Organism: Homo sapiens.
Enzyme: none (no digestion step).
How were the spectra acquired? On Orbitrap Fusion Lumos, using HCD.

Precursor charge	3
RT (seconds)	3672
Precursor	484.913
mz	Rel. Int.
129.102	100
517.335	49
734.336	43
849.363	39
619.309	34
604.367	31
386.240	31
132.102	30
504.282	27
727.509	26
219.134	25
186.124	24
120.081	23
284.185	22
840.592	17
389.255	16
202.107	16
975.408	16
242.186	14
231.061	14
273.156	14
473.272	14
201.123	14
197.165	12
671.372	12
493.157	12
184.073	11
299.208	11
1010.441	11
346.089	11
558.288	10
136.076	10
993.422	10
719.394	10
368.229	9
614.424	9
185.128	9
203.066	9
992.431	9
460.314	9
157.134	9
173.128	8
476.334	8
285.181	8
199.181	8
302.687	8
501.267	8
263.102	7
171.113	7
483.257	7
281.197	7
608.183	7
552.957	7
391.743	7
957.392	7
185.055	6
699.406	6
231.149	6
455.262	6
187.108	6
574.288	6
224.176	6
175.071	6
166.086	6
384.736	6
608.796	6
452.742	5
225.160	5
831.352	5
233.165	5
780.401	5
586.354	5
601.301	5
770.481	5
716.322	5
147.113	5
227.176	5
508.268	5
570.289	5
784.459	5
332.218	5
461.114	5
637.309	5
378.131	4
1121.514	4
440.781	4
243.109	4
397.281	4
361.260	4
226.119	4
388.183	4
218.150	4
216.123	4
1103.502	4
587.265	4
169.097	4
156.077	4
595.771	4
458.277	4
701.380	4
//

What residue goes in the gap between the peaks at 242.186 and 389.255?
A difference of 147.069 is observed; it matches phenylalanine (F), residue mass 147.068.

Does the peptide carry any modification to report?
None.

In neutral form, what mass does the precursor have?
That works out to 1451.717 Da: (m/z − 1.00728) × 3.

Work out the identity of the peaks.
| m/z | ion |
|---|---|
| 120.081 | Imm-F |
| 132.102 | y1 |
| 175.071 | int(DS-28) |
| 185.055 | int(DS-18) |
| 186.124 | b3-18^2+ |
| 201.123 | y2-18 |
| 203.066 | int(DS) |
| 219.134 | y2 |
| 224.176 | b2-18 |
| 225.160 | b2-17 |
| 231.061 | int(DD) |
| 242.186 | b2 |
| 263.102 | int(FD) |
| 273.156 | int(SGK) |
| 299.208 | int(GKI) |
| 302.687 | y6^2+ |
| 332.218 | y3 |
| 346.089 | int(DDD) |
| 361.260 | a3 |
| 378.131 | int(FDD) |
| 386.240 | int(SGKI) |
| 388.183 | int(DSGK) |
| 389.255 | b3 |
| 460.314 | y4 |
| 461.114 | int(DDDD) |
| 493.157 | int(FDDD) |
| 504.282 | b4 |
| 517.335 | y5 |
| 586.354 | y6-18 |
| 601.301 | b5-18 |
| 604.367 | y6 |
| 608.796 | b11-18^2+ |
| 619.309 | b5 |
| 701.380 | y7-18 |
| 716.322 | b6-18 |
| 719.394 | y7 |
| 734.336 | b6 |
| 831.352 | b7-18 |
| 849.363 | b7 |
| 975.408 | b9-18 |
| 993.422 | b9 |
| 1103.502 | b10-18 |
| 1121.514 | b10 |

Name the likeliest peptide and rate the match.
1. KLFDDDDSGKISL - 99%

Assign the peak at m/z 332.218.
Peak at m/z 332.218, assigned y3: the last 3 residues (ISL), charge 1+.

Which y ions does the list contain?
y1, y2, y3, y4, y5, y6 and y7.

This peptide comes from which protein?
Centrin-3 (CETN3, O15182), residues 108 to 120.

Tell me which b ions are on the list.
b2, b3, b4, b5, b6, b7, b9 and b10.